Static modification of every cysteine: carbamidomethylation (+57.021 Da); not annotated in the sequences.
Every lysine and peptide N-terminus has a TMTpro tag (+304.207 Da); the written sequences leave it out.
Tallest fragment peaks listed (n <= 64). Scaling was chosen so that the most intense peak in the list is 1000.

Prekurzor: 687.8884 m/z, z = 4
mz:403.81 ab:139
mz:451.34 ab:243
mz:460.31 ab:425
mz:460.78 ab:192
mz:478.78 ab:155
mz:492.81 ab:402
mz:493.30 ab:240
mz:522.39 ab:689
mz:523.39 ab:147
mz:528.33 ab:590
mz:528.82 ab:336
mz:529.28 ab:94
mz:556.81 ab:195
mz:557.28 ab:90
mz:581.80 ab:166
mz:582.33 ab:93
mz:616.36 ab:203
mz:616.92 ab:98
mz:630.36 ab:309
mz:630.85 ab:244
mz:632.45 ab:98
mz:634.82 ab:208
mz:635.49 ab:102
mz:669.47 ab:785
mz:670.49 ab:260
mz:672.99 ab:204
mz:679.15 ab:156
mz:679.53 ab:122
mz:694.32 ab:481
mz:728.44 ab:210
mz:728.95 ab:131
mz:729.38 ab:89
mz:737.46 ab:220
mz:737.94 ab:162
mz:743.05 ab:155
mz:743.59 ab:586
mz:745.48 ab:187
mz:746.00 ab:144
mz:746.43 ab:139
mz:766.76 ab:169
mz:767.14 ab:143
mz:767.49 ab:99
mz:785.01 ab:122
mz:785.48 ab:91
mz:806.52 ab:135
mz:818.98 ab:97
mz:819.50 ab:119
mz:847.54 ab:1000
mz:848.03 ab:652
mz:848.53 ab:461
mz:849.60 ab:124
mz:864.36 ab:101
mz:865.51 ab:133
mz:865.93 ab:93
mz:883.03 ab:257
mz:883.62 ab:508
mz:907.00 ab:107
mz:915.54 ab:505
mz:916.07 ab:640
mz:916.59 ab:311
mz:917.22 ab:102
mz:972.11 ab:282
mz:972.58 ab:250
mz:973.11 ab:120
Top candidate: EVVTNHAGFLTIGADLHFAK [high]
Modified residues: only the fixed ones
Molecular formula: C114[13C]14H200N28[15N]4O34
Explained intensity: 40%
Bond coverage: 10 of 19
Residues the ladder does not order: E1-V3, T4-H6, L10-D15
Matched peaks:
  451.34 y1
  492.81 b6++
  522.39 y2
  523.39 y2 13C
  528.33 b7++
  630.36 b9++
  632.45 b3
  669.47 y3
  670.49 y3 13C
  694.32 b17+++
  745.48 y11++
  806.52 y4
  818.98 y12++
  847.54 b5 or y13++
  883.03 y14++
  915.54 b15++
  972.11 b16++

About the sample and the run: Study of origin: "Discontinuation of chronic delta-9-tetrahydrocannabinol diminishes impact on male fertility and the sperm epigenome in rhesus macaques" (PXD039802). The biological source of the sample is Macaca mulatta. Sample details: run type: fraction series; material: seminal fluid; mixed conditions: pre-THC, moderate THC, heavy THC and post-discontinuation samples plus pooled reference. Proteins were cut into peptides with trypsin. Measured on Orbitrap Fusion. Low-resolution MS/MS; allow 0.5 m/z on fragment masses.